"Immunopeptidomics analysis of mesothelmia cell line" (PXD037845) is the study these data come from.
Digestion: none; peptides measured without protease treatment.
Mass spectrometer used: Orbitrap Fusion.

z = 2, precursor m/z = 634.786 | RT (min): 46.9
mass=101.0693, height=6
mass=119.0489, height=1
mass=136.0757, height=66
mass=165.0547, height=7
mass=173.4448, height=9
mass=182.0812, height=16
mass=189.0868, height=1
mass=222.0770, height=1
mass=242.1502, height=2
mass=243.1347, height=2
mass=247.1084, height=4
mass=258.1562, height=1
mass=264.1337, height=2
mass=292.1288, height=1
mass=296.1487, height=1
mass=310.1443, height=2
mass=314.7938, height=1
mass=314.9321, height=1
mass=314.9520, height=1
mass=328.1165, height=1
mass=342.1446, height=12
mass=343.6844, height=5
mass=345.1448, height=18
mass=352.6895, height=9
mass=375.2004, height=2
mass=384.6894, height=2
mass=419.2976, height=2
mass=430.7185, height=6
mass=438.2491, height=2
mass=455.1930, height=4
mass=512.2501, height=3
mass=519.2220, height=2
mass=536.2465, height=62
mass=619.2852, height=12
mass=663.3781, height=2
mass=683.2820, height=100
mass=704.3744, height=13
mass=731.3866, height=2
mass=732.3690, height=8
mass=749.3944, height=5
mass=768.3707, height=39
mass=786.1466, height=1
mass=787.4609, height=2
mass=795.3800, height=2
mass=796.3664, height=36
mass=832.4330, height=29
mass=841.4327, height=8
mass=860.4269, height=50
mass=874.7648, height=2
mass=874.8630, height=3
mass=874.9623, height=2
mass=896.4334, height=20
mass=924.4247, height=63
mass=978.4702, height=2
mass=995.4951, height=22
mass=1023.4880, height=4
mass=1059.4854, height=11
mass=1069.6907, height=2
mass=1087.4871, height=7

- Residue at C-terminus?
  Tyrosine, i.e. Y.

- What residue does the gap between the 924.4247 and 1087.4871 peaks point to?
  gap=163.0624; residue=tyrosine (Y); residue mass=163.0633

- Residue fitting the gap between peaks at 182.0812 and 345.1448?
  The gap amounts to 163.0636; the matching residue is tyrosine (Y) at residue mass 163.0633.

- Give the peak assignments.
  136.0757 imm Y; 182.0812 y1; 242.1502 int(IQ); 258.1562 b2; 264.1337 int(QY-28); 292.1288 int(QY); 342.1446 b5^2; 345.1448 y2; 455.1930 y3-18; 519.2220 b4-17; 536.2465 b4; 619.2852 b5-64; 683.2820 b5; 732.3690 b6-64; 768.3707 a6; 796.3664 b6; 860.4269 b7-64; 896.4334 a7; 924.4247 b7; 1023.4880 b8-64; 1087.4871 b8

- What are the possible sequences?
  {"RTYDM(+15.99)IQYY": "firm"}